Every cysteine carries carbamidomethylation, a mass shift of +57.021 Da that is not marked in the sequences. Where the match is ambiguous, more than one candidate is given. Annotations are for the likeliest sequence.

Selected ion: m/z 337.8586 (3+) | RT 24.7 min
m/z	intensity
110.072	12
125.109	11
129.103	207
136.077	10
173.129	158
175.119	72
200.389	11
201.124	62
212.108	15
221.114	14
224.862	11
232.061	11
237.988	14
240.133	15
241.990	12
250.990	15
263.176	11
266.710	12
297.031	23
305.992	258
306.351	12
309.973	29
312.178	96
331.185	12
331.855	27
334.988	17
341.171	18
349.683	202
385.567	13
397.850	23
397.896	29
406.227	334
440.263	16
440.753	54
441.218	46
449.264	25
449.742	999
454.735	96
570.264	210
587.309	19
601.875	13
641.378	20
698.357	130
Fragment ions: [(175.119, "y1"), (312.178, "y2"), (441.218, "y3"), (221.114, "y3++"), (570.264, "y4"), (698.357, "y5"), (349.683, "y5++"), (406.227, "y6++"), (449.742, "y7++"), (201.124, "b2"), (212.108, "y3-H2O++"), (341.171, "y5-NH3++"), (173.129, "a2"), (331.855, "precursor-H2O+++"), (110.072, "immonium H")]
Candidate: LSLKEEHR, near certain, 99%
Modified residues: none
Formula: C43H74N14O14
Monoisotopic mass: 1010.5509 Da
Backbone bonds with an ion: 7 of 7
Organism: Homo sapiens
Measured neutral mass: 1010.554 Da

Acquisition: The sample was prepared from Homo sapiens. Fragmented by HCD.